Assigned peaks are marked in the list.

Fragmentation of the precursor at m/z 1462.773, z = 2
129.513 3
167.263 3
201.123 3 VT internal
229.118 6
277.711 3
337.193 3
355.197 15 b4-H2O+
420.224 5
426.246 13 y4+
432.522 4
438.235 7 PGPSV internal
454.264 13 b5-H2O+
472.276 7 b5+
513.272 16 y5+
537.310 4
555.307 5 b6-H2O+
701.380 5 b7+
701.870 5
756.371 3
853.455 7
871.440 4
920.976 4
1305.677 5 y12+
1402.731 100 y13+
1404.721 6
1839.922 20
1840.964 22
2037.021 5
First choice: AVTTVTQSTPVPGPSVPPPEELQVSPGPR [60%] / anything else [40%]
Measured neutral mass: 2923.531 Da

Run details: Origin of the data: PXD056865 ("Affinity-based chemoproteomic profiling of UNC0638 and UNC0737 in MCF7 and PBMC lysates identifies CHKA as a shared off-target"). Organism(s): Homo sapiens. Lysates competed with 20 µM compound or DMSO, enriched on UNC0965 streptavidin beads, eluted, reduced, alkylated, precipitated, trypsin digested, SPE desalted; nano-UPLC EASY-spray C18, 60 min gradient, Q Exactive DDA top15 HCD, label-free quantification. The sample: strain: MCF7; material: whole cell lysate; extract: affinity pull-down on immobilised UNC0965 (biotinylated UNC0638). Cleavage enzyme: trypsin. Instrument | Q Exactive. Peaks come from MaxQuant's processed lists, in which most multiply charged fragments are given as 1+.